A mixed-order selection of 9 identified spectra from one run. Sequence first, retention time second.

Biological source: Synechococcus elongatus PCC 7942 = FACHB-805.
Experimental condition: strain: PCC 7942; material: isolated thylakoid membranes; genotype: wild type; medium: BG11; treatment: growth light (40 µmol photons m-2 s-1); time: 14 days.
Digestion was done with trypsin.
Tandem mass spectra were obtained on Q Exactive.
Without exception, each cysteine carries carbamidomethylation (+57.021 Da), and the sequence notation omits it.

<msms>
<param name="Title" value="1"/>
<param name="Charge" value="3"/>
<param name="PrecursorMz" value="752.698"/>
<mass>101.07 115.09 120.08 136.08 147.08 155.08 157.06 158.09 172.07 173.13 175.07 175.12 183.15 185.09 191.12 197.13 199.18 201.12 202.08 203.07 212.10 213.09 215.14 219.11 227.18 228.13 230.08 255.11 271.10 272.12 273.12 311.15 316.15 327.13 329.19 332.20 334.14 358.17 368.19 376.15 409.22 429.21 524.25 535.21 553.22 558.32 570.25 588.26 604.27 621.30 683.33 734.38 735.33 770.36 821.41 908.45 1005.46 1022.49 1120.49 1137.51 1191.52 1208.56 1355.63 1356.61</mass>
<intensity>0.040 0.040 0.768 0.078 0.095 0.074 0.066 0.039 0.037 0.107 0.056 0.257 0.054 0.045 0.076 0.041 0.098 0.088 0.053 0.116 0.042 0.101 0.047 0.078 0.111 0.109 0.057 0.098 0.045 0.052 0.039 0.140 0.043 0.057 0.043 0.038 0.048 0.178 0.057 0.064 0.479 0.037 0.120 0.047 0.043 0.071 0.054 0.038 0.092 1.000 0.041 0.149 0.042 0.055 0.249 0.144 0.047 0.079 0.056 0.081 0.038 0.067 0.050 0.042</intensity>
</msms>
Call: SDINGTLSIFADNSSIPDYAR - 0.99
Peak labels:
175.12 → y1
409.22 → y3
524.25 → y4
621.30 → y5
311.15 → y5 2+
734.38 → y6
821.41 → y7
908.45 → y8
1022.49 → y9
1137.51 → y10
1208.56 → y11
1355.63 → y12
203.07 → b2
316.15 → b3
588.26 → b6
158.09 → y1-NH3
604.27 → y5-NH3
1005.46 → y9-NH3
1120.49 → y10-NH3
1191.52 → y11-NH3
570.25 → b6-H2O
683.33 → b7-H2O
175.07 → a2
172.07 → internal-NG
173.13 → internal-LS-CO
185.09 → internal-PD-CO
191.12 → internal-FA-CO
197.13 → internal-TL-H2O
201.12 → internal-LS
202.08 → internal-NS
213.09 → internal-PD
215.14 → internal-TL
219.11 → internal-FA
228.13 → internal-IN
230.08 → internal-DN
255.11 → internal-NGT-H2O
273.12 → internal-NGT
332.20 → internal-IFA
334.14 → internal-FAD
376.15 → internal-PDY
120.08 → immonium F
136.08 → immonium Y
RT (min): 67.1

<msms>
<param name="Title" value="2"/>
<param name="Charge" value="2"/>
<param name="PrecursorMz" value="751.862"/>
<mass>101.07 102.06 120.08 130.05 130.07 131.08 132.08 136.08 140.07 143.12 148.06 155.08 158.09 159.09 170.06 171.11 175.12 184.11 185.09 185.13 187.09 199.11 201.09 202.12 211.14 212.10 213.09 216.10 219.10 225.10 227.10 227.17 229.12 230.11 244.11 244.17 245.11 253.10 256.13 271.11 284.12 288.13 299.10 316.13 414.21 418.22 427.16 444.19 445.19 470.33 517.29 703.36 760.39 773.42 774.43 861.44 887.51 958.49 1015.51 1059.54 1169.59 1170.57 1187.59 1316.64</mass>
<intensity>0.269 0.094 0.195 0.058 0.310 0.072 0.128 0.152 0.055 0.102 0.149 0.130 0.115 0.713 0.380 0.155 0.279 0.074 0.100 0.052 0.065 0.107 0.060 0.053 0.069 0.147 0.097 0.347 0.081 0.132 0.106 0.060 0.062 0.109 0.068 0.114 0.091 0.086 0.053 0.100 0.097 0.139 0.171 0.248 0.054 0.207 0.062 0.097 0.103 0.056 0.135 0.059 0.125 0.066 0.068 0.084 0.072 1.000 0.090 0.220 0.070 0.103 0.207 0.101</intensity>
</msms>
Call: WEQTPTGWVGWR - 0.99
Peak labels:
175.12 → y1
418.22 → y3
517.29 → y4
703.36 → y5
760.39 → y6
861.44 → y7
958.49 → y8
1059.54 → y9
1187.59 → y10
1316.64 → y11
316.13 → b2
444.19 → b3
158.09 → y1-NH3
1169.59 → y10-H2O
1170.57 → y10-NH3
427.16 → b3-NH3
288.13 → a2
171.11 → internal-TP-CO
199.11 → internal-TP
202.12 → internal-QT-CO
212.10 → internal-QT-H2O
230.11 → internal-QT
244.11 → internal-GW
256.13 → internal-PTG
101.07 → immonium Q
102.06 → immonium E
159.09 → immonium W
RT (min): 57.4

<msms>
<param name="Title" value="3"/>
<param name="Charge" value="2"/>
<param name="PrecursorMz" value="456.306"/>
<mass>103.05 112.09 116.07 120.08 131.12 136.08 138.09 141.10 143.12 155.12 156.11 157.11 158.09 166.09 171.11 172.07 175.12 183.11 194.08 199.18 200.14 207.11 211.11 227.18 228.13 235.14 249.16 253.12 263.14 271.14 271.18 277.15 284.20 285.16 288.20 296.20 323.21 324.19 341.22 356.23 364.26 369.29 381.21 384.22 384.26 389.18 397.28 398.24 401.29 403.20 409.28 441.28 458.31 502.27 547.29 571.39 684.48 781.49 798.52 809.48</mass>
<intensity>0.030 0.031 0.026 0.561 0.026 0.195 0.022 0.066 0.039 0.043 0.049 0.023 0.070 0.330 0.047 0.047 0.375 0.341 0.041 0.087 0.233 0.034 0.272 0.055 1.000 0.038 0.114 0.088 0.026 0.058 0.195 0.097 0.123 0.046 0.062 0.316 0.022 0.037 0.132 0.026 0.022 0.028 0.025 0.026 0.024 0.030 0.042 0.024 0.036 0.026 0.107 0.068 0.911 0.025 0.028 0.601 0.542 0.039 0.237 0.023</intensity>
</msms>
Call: LNLLGLLR - 0.99
Peak labels:
175.12 → y1
288.20 → y2
401.29 → y3
458.31 → y4
571.39 → y5
684.48 → y6
798.52 → y7
228.13 → b2
341.22 → b3
157.11 → y1-H2O
158.09 → y1-NH3
271.18 → y2-NH3
384.26 → y3-NH3
441.28 → y4-NH3
781.49 → y7-NH3
211.11 → b2-NH3
323.21 → b3-H2O
324.19 → b3-NH3
200.14 → a2
143.12 → internal-LG-CO
171.11 → internal-LG
199.18 → internal-LL-CO
227.18 → internal-LL
284.20 → internal-LLG
397.28 → internal-LLGL
398.24 → internal-NLLG
112.09 → immonium R-NH3
RT (min): 66.5

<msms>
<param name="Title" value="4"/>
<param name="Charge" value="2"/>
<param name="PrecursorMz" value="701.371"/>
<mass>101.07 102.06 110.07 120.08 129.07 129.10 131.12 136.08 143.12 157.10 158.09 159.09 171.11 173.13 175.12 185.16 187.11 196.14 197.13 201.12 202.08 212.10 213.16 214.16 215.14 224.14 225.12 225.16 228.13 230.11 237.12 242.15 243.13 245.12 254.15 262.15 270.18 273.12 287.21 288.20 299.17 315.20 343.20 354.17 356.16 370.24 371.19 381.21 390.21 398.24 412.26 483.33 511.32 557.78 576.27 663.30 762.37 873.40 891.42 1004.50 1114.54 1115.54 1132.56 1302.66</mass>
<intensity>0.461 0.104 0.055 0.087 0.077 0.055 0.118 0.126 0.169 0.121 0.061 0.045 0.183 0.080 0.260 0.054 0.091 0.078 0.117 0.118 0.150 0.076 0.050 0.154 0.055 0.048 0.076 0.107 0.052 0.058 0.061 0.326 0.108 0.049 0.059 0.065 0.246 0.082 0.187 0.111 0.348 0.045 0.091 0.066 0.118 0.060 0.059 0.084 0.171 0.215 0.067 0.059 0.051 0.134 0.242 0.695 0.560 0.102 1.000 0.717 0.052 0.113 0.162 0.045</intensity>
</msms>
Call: VGLQIEVSGEQSR - 0.99
Peak labels:
175.12 → y1
262.15 → y2
390.21 → y3
576.27 → y5
663.30 → y6
762.37 → y7
891.42 → y8
1004.50 → y9
1132.56 → y10
1302.66 → y12
157.10 → b2
270.18 → b3
398.24 → b4
511.32 → b5
158.09 → y1-NH3
245.12 → y2-NH3
873.40 → y8-H2O
1114.54 → y10-H2O
1115.54 → y10-NH3
557.78 → y10-H2O 2+
381.21 → b4-NH3
129.10 → a2
370.24 → a4
483.33 → a5
143.12 → internal-GL-CO
171.11 → internal-GL
187.11 → internal-VS
214.16 → internal-LQ-CO
215.14 → internal-IE-CO
225.12 → internal-IE-H2O
242.15 → internal-LQ
243.13 → internal-IE
299.17 → internal-GLQ
371.19 → internal-QIE
412.26 → internal-GLQI
101.07 → immonium Q
102.06 → immonium E
RT (min): 42.0

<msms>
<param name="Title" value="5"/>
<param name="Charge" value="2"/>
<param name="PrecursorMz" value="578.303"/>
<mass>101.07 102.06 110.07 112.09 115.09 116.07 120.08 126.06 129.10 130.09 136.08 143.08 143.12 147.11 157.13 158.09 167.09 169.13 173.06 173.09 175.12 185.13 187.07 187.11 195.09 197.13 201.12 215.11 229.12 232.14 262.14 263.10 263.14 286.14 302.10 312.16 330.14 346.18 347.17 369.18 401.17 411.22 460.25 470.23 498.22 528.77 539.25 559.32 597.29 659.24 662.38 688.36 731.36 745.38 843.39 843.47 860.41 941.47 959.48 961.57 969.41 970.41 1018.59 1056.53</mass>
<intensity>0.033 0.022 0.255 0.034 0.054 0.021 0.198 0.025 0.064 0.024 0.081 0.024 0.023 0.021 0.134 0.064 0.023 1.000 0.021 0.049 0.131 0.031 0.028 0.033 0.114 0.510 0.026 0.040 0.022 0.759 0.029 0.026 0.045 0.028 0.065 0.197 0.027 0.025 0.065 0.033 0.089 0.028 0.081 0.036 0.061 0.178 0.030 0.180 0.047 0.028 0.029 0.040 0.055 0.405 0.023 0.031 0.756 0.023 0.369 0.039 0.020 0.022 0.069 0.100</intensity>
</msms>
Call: VPVDGEVIDGR - 0.99
Peak labels:
175.12 → y1
232.14 → y2
347.17 → y3
460.25 → y4
559.32 → y5
688.36 → y6
745.38 → y7
860.41 → y8
959.48 → y9
1056.53 → y10
528.77 → y10 2+
197.13 → b2
411.22 → b4
597.29 → b6
158.09 → y1-NH3
215.11 → y2-NH3
330.14 → y3-NH3
843.39 → y8-NH3
941.47 → y9-H2O
169.13 → a2
173.06 → internal-DG
187.07 → internal-GE
201.12 → internal-EV-CO
229.12 → internal-EV
286.14 → internal-GEV
302.10 → internal-DGE
312.16 → internal-PVD
369.18 → internal-PVDG
401.17 → internal-VDGE
498.22 → internal-PVDGE
102.06 → immonium E
112.09 → immonium R-NH3
RT (min): 36.5

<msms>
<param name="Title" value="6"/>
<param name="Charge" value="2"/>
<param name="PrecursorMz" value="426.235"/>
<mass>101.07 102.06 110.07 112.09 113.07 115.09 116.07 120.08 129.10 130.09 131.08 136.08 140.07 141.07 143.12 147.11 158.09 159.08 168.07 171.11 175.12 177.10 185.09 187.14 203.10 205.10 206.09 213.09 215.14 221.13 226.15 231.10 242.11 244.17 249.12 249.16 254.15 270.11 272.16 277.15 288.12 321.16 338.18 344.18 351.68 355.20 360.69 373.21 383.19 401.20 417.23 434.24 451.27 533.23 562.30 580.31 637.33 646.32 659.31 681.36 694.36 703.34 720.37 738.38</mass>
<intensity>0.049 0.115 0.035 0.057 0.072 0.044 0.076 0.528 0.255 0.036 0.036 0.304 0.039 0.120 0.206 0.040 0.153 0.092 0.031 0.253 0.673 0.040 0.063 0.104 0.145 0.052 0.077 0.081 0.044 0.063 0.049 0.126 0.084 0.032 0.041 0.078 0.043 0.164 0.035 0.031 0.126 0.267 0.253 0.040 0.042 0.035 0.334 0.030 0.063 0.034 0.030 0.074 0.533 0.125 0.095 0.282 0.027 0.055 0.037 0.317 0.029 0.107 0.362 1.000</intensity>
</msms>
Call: LGTELYR - 0.99
Peak labels:
175.12 → y1
338.18 → y2
451.27 → y3
580.31 → y4
681.36 → y5
738.38 → y6
171.11 → b2
272.16 → b3
401.20 → b4
158.09 → y1-NH3
321.16 → y2-NH3
434.24 → y3-NH3
562.30 → y4-H2O
720.37 → y6-H2O
360.69 → y6-H2O 2+
254.15 → b3-H2O
383.19 → b4-H2O
143.12 → a2
244.17 → a3
373.21 → a4
417.23 → p-H2O 2+
131.08 → internal-GT-CO
141.07 → internal-GT-H2O
159.08 → internal-GT
203.10 → internal-TE-CO
213.09 → internal-TE-H2O
231.10 → internal-TE
249.16 → internal-LY-CO
270.11 → internal-GTE-H2O
277.15 → internal-LY
288.12 → internal-GTE
344.18 → internal-TEL
102.06 → immonium E
112.09 → immonium R-NH3
136.08 → immonium Y
RT (min): 32.8

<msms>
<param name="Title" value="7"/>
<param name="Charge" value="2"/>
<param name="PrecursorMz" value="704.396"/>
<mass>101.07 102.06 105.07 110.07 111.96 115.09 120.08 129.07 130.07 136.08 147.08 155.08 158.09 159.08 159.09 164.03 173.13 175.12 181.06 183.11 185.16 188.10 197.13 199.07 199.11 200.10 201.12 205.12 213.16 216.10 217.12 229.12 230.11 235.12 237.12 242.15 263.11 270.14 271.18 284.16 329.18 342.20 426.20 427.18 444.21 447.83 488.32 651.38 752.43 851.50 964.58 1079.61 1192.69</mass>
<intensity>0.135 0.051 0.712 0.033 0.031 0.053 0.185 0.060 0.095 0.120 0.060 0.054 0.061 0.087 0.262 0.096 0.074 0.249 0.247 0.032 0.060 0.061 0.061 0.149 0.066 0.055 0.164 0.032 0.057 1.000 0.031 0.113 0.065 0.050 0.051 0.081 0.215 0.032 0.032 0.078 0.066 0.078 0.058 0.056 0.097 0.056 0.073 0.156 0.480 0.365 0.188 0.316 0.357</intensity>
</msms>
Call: SQLDLVTYSLLR - 0.99
Peak labels:
175.12 → y1
488.32 → y4
651.38 → y5
752.43 → y6
851.50 → y7
964.58 → y8
1079.61 → y9
1192.69 → y10
216.10 → b2
329.18 → b3
444.21 → b4
158.09 → y1-NH3
271.18 → y2-NH3
199.07 → b2-NH3
426.20 → b4-H2O
427.18 → b4-NH3
188.10 → a2
173.13 → internal-VT-CO
183.11 → internal-VT-H2O
185.16 → internal-LV-CO
201.12 → internal-VT
213.16 → internal-LV
229.12 → internal-LD
242.15 → internal-QL
342.20 → internal-LDL
101.07 → immonium Q
136.08 → immonium Y
RT (min): 65.1

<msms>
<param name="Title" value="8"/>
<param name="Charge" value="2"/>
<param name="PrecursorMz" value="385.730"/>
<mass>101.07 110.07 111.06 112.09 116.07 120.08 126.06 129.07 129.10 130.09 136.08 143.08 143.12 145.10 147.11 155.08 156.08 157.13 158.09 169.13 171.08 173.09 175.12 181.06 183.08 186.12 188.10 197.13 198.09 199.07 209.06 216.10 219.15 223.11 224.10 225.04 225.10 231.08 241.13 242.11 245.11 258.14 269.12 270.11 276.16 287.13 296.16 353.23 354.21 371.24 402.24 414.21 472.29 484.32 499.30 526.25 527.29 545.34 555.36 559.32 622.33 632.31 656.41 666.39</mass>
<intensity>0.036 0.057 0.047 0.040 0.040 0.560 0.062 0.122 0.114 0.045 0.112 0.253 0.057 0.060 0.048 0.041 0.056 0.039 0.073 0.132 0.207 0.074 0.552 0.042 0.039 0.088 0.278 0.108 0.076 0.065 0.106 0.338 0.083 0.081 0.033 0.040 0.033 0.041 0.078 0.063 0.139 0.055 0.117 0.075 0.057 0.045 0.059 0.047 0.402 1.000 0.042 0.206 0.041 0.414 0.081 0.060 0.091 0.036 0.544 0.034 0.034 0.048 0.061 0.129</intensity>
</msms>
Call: NTAIPVR - 0.99
Peak labels:
175.12 → y1
371.24 → y3
484.32 → y4
555.36 → y5
656.41 → y6
216.10 → b2
287.13 → b3
158.09 → y1-NH3
353.23 → y3-H2O
354.21 → y3-NH3
198.09 → b2-H2O
199.07 → b2-NH3
269.12 → b3-H2O
270.11 → b3-NH3
188.10 → a2
145.10 → internal-TA-CO
155.08 → internal-TA-H2O
169.13 → internal-PV-CO
173.09 → internal-TA
197.13 → internal-PV
112.09 → immonium R-NH3
RT (min): 24.9

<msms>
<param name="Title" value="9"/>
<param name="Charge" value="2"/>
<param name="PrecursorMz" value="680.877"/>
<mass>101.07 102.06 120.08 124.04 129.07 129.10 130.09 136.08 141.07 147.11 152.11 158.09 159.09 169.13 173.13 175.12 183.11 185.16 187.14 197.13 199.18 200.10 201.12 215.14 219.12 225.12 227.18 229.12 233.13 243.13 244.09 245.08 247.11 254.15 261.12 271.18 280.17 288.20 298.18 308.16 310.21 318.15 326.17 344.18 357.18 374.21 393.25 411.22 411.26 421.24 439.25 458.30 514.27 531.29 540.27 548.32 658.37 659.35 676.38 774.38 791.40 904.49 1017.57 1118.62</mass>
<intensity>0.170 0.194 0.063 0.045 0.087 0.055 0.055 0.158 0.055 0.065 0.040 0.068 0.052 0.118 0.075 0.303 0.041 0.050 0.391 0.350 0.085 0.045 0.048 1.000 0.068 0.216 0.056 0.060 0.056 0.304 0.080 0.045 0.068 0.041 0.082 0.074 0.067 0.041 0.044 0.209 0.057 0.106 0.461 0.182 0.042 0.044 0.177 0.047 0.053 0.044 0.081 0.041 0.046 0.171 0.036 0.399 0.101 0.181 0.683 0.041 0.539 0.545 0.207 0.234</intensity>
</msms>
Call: ELTLLDQPYIR - 0.99
Peak labels:
175.12 → y1
288.20 → y2
548.32 → y4
676.38 → y5
791.40 → y6
904.49 → y7
1017.57 → y8
1118.62 → y9
243.13 → b2
344.18 → b3
158.09 → y1-NH3
271.18 → y2-NH3
531.29 → y4-NH3
659.35 → y5-NH3
774.38 → y6-NH3
225.12 → b2-H2O
326.17 → b3-H2O
439.25 → b4-H2O
102.06 → a1
215.14 → a2
199.18 → internal-LL-CO
201.12 → internal-LD-CO
227.18 → internal-LL
229.12 → internal-LD
233.13 → internal-PY-CO
244.09 → internal-DQ
261.12 → internal-PY
357.18 → internal-LDQ
374.21 → internal-PYI
101.07 → immonium Q
136.08 → immonium Y
RT (min): 58.9